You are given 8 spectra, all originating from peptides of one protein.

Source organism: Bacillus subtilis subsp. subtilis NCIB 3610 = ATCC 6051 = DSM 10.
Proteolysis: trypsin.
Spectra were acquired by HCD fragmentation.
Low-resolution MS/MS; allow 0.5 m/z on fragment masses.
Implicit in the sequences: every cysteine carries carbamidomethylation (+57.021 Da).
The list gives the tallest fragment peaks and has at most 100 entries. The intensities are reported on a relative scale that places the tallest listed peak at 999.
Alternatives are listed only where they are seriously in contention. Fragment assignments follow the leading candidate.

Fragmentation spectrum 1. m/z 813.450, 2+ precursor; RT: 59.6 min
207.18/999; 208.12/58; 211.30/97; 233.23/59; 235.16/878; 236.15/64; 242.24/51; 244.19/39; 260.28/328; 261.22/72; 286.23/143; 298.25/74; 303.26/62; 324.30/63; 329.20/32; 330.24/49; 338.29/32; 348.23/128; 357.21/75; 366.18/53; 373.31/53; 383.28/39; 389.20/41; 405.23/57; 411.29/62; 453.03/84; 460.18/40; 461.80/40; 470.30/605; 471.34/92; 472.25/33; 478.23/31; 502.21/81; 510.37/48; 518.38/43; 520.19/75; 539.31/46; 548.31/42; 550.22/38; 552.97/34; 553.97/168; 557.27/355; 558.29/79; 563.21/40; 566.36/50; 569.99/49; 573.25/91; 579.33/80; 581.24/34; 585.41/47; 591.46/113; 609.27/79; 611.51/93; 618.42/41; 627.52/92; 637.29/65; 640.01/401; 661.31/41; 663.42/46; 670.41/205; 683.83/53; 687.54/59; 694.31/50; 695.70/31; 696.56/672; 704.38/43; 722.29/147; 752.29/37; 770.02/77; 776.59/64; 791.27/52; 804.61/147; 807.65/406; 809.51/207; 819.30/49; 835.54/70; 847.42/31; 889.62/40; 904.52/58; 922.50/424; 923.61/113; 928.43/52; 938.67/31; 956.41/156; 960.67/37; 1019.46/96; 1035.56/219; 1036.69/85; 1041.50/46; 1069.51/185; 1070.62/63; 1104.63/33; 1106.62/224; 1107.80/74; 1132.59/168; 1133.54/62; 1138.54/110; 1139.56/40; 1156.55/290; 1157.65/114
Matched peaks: 260.28 = y2 +IK, 373.31 = y3 +L, 470.30 = y4 +P, 557.27 = y5 +S, 670.41 = y6 +L, 807.65 = y7 +H, 922.50 = y8 +D, 1035.56 = y9 +L, 1106.62 = y10 +A, 553.97 = y10++, 611.51 = y11++ +D, 640.01 = y12++ +G, 696.56 = y13++ +I, 235.16 = b2 +SF, 348.23 = b3 +I, 405.23 = b4 +G, 520.19 = b5 +D, 704.38 = b7 +AL, 819.30 = b8 +D, 956.41 = b9 +H, 1069.51 = b10 +L, 1156.55 = b11 +S, 627.52 = b12++ +P, 242.24 = y2-H2O, 539.31 = y5-H2O, 904.52 = y8-H2O, 330.24 = b3-H2O, 502.21 = b5-H2O, 573.25 = b6-H2O, 1138.54 = b11-H2O, 207.18 = a2, 563.21 = a6, 928.43 = a9, 1041.50 = a10, 804.61 = parent-H2O++, 471.34 = y4 M+1, 558.29 = y5 M+1, 923.61 = y8 M+1, 1036.69 = y9 M+1, 1070.62 = b10 M+1, 1107.80 = y10 M+1, 1139.56 = b11-H2O M+1, 1157.65 = b11 M+1
What it could be:
1. SFIGDALDHLSPLIK - 0.99

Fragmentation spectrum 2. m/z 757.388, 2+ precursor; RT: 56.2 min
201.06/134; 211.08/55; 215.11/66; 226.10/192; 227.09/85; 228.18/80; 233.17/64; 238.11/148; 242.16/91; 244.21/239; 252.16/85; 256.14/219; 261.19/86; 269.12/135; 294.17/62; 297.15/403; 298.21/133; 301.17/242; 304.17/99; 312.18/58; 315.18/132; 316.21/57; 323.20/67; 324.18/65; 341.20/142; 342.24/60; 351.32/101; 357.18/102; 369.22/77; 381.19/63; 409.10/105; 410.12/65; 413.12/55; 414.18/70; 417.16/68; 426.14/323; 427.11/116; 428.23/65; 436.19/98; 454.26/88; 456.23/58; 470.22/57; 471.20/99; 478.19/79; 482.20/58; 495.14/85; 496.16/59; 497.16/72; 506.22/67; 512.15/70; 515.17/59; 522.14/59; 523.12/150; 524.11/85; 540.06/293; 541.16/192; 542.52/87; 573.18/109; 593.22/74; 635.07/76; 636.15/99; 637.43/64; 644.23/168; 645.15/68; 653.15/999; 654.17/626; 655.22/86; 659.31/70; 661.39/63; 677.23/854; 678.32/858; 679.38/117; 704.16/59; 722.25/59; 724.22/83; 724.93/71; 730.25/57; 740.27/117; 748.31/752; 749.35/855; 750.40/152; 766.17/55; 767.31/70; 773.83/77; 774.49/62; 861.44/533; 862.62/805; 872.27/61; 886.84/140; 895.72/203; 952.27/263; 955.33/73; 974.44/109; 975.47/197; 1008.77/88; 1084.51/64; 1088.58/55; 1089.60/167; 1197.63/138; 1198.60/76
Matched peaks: 304.17 = y2 +ER, 417.16 = y3 +L, 677.23 = y5 +PY, 861.44 = y7 +LA, 974.44 = y8 +L, 1088.58 = y9 +N, 226.10 = b2 +[Gln->pyro-Glu]-QN, 297.15 = b3 +A, 426.14 = b4 +E, 540.06 = b5 +N, 653.15 = b6 +L, 766.17 = b7 +L, 659.31 = y5-H2O, 730.25 = y6-H2O, 409.10 = b4-NH3, 522.14 = b5-H2O, 523.12 = b5-NH3, 635.07 = b6-H2O, 269.12 = a3, 512.15 = a5, 427.11 = b4 M+1
What it could be:
1. [Gln->pyro-Glu]-QNAENLLAPYLER - 0.99

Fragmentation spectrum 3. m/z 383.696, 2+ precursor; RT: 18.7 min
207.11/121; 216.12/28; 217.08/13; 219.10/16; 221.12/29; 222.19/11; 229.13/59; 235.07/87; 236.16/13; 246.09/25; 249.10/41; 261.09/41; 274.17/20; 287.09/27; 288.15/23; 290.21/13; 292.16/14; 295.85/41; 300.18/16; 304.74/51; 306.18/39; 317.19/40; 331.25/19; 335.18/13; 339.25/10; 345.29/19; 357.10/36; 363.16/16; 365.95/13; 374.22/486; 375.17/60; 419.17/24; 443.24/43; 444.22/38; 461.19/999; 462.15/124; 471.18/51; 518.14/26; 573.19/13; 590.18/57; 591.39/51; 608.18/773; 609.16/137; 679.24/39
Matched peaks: 246.09 = y2 +AR, 317.19 = y3 +A, 374.22 = y4 +G, 461.19 = y5 +S, 608.18 = y6 +F, 304.74 = y6++, 679.24 = y7 +A, 306.18 = b3 +SAF, 229.13 = y2-NH3, 357.10 = y4-NH3, 443.24 = y5-H2O, 590.18 = y6-H2O, 462.15 = y5 M+1, 609.16 = y6 M+1
What it could be:
1. SAFSGAAR - 0.99

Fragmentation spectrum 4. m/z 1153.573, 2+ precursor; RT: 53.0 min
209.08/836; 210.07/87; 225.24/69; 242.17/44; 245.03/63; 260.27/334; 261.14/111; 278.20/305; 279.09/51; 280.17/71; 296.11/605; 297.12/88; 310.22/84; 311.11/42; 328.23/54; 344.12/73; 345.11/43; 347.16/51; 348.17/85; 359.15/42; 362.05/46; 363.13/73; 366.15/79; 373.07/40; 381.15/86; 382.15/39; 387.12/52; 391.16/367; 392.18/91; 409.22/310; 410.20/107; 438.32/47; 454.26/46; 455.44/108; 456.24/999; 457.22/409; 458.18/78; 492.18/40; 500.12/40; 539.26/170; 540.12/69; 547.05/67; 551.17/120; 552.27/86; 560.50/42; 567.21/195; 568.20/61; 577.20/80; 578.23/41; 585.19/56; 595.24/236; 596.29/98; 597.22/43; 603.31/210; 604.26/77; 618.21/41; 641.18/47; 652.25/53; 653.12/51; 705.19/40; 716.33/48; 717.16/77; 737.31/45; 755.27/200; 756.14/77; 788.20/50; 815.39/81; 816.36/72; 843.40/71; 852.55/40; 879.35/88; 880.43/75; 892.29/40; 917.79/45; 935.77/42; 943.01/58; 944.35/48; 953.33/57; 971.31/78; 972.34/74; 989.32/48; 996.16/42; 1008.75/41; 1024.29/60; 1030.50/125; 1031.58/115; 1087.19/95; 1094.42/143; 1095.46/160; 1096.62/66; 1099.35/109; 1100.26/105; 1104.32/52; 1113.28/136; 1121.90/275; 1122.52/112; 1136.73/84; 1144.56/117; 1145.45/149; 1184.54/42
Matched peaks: 260.27 = y2 +IK, 359.15 = y3 +V, 456.24 = y4 +P, 603.31 = y5 +M[Oxidation], 716.33 = y6 +L, 879.35 = y7 +Y, 1094.42 = y9 +SQ, 209.08 = b2 +AH, 296.11 = b3 +S, 409.22 = b4 +L, 595.24 = b5 +W, 755.27 = b6 +C, 971.31 = b8 +SE, 1099.35 = b9 +Q, 242.17 = y2-H2O, 438.32 = y4-H2O, 278.20 = b3-H2O, 391.16 = b4-H2O, 577.20 = b5-H2O, 737.31 = b6-H2O, 953.33 = b8-H2O, 381.15 = a4, 567.21 = a5, 1184.54 = a10, 1144.56 = parent-H2O++, 392.18 = b4-H2O M+1, 410.20 = b4 M+1, 457.22 = y4 M+1, 596.29 = b5 M+1, 756.14 = b6 M+1
What it could be:
1. AHSLWCSEQLSQYLM[Oxidation]PVIK - 0.99

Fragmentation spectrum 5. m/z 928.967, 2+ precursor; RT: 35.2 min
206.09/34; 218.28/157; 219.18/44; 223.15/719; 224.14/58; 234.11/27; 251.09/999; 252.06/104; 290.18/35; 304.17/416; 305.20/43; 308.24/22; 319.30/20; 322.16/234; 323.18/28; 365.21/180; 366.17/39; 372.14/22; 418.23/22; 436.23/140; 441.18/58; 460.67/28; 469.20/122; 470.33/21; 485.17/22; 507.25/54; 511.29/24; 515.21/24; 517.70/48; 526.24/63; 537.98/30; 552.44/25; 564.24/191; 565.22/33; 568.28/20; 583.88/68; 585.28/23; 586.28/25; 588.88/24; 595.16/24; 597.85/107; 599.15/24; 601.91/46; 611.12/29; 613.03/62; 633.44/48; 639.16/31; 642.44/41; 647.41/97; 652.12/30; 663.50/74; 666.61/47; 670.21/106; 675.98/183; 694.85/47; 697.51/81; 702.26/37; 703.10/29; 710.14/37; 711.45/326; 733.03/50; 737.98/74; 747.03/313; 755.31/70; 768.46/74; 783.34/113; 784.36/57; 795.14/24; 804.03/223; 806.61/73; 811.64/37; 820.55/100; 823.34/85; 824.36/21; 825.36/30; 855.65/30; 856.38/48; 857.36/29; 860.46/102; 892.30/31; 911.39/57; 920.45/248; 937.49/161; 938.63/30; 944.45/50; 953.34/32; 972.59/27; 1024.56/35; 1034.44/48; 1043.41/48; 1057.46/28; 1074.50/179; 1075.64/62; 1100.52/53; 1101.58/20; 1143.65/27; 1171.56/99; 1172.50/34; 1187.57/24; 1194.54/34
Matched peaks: 218.28 = y2 +AK, 365.21 = y3 +F, 436.23 = y4 +A, 507.25 = y5 +A, 564.24 = y6 +G, 663.50 = y7 +V, 823.34 = y8 +C, 937.49 = y9 +N, 1074.50 = y10 +H, 1187.57 = y11 +I, 804.03 = y16++, 860.46 = y17++ +L, 251.09 = b2 +HL, 322.16 = b3 +A, 469.20 = b4 +F, 526.24 = b5 +G, 670.21 = b7 +SG, 783.34 = b8 +I, 1034.44 = b10 +HN, 1194.54 = b11 +C, 597.85 = b11++, 647.41 = b12++ +V, 675.98 = b13++ +G, 711.45 = b14++ +A, 747.03 = b15++ +A, 820.55 = b16++ +F, 418.23 = y4-H2O, 1057.46 = y10-NH3, 304.17 = b3-H2O, 223.15 = a2, 441.18 = a4, 585.28 = a6, 755.31 = a8, 366.17 = y3 M+1, 470.33 = b4 M+1, 565.22 = y6 M+1, 784.36 = b8 M+1, 824.36 = y8 M+1, 938.63 = y9 M+1, 1075.64 = y10 M+1
What it could be:
1. HLAFGSGIHNCVGAAFAK - 0.99

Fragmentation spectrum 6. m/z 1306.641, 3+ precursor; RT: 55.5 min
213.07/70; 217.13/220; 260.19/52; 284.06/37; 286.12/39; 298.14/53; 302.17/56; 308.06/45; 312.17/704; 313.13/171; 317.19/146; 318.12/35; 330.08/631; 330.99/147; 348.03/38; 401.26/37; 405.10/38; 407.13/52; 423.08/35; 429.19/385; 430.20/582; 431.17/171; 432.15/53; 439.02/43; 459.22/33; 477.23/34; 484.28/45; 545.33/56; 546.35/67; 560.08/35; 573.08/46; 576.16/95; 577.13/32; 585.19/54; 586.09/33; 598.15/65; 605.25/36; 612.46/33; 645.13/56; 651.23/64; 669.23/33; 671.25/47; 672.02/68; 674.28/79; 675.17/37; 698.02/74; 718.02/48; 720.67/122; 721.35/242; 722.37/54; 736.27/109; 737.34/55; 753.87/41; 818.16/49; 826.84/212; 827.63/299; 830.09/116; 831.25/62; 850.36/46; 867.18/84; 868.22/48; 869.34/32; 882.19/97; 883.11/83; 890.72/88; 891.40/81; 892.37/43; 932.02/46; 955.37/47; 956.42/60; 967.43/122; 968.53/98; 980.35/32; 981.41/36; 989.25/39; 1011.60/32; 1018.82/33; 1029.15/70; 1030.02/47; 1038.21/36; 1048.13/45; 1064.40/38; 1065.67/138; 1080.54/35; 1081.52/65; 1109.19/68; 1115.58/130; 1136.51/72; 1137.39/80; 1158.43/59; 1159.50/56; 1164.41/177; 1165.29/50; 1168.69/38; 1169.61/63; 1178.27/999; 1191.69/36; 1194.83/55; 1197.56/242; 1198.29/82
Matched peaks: 260.19 = y2 +IK, 317.19 = y3 +G, 430.20 = y4 +L, 545.33 = y5 +D, 674.28 = y6 +E, 967.43 = y8 +HR, 1080.54 = y9 +I, 721.35 = y12++ +VFN, 826.84 = y14++ +PD, 891.40 = y15++ +Q, 217.13 = b2 +DT, 330.08 = b3 +I, 429.19 = b4 +V, 576.16 = b5 +F, 736.27 = b6 +C, 867.18 = b7 +M, 980.35 = b8 +I, 312.17 = b3-H2O, 302.17 = a3, 431.17 = y4 M+1, 577.13 = b5 M+1, 675.17 = y6 M+1, 737.34 = b6 M+1, 868.22 = b7 M+1
What it could be:
1. DTIVFCMIGAANRDPEAFEQPDVFNIHREDLGIK - 0.99

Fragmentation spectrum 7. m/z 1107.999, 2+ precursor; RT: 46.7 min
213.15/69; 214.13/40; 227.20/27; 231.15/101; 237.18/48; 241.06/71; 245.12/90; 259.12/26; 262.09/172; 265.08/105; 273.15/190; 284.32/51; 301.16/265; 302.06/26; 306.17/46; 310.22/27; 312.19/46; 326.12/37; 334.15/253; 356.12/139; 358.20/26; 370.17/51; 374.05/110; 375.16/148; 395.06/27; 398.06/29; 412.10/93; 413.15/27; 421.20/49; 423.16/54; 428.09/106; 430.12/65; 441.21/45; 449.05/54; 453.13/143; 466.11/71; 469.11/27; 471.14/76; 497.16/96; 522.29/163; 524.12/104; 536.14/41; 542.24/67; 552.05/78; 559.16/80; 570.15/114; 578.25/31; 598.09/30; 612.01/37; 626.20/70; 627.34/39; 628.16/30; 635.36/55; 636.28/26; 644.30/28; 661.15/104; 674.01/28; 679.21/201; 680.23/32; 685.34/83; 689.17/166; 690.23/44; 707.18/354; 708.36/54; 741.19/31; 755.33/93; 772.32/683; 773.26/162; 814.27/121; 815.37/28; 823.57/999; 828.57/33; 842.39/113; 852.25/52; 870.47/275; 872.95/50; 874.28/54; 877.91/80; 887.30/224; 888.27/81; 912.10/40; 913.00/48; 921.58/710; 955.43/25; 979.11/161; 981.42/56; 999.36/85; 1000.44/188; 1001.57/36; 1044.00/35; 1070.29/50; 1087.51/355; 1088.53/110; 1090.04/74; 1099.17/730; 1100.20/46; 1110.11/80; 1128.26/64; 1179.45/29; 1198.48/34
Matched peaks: 262.09 = y2 +SR, 375.16 = y3 +I, 522.29 = y4 +F, 685.34 = y5 +Y, 772.32 = y6 +S, 887.30 = y7 +D, 1000.44 = y8 +I, 1087.51 = y9 +S, 823.57 = y13++, 921.58 = y15++ +PV, 979.11 = y16++ +D, 259.12 = b2 +EE, 374.05 = b3 +D, 471.14 = b4 +P, 570.15 = b5 +V, 707.18 = b6 +H, 999.36 = b8 +YE, 245.12 = y2-NH3, 358.20 = y3-NH3, 1198.48 = y10-H2O, 241.06 = b2-H2O, 356.12 = b3-H2O, 453.13 = b4-H2O, 689.17 = b6-H2O, 852.25 = b7-H2O, 981.42 = b8-H2O, 231.15 = a2, 542.24 = a5, 679.21 = a6, 842.39 = a7, 755.33 = y6-NH3 or y12++, 1099.17 = parent-H2O++, 708.36 = b6 M+1, 773.26 = y6 M+1, 888.27 = y7 M+1, 1001.57 = y8 M+1, 1088.53 = y9 M+1
What it could be:
1. EEDPVHYEESIDSYFISR - 0.99

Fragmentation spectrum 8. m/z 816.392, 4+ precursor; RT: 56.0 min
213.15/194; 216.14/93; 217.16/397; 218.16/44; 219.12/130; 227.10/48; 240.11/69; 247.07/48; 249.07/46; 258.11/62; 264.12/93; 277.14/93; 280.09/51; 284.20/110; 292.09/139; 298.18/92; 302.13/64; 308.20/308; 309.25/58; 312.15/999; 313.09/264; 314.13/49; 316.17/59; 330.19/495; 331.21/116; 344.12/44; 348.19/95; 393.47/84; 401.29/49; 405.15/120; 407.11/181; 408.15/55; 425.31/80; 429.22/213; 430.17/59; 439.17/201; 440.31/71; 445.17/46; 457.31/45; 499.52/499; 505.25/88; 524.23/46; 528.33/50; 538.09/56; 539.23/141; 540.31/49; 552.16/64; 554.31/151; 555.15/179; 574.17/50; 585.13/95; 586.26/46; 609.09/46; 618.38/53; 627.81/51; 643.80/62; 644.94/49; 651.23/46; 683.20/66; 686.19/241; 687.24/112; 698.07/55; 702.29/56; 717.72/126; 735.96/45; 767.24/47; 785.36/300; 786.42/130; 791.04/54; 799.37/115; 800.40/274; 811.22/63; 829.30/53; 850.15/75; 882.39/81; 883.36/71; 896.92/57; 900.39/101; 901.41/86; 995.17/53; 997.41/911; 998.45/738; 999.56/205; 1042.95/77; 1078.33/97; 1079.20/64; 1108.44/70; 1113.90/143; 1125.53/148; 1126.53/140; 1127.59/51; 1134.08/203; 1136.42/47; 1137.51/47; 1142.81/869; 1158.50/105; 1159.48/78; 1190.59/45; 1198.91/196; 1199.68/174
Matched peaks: 312.15 = y2 +HR, 425.31 = y3 +I, 213.15 = y3++, 539.23 = y4 +N, 686.19 = y5 +F, 785.36 = y6 +V, 393.47 = y6++, 900.39 = y7 +D, 997.41 = y8 +P, 499.52 = y8++, 1125.53 = y9 +Q, 627.81 = y10++ +E, 1078.33 = y18++, 1113.90 = y19++ +A, 1198.91 = y21++ +IG, 799.37 = y21+++, 217.16 = b2 +DT, 330.19 = b3 +I, 429.22 = b4 +V, 1108.44 = b10, 407.11 = y3-H2O, 882.39 = y7-H2O, 302.13 = a3, 430.17 = b4 M+1, 540.31 = y4 M+1, 687.24 = y5 M+1, 786.42 = y6 M+1, 998.45 = y8 M+1
What it could be:
1. DTIVFCMIGAANRDPEAFEQPDVFNIHR - 0.99

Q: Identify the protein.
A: Pulcherriminic acid synthase (cypX, O34926).

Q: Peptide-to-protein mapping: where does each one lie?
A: EEDPVHYEESIDSYFISR (28-45), SFIGDALDHLSPLIK (95-109), QNAENLLAPYLER (110-122), AHSLWCSEQLSQYLMPVIK (176-194), DTIVFCMIGAANRDPEAFEQPDVFNIHR (301-328), DTIVFCMIGAANRDPEAFEQPDVFNIHREDLGIK (301-334), SAFSGAAR (335-342), HLAFGSGIHNCVGAAFAK (343-360).

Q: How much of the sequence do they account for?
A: 31% (125 of 405 residues).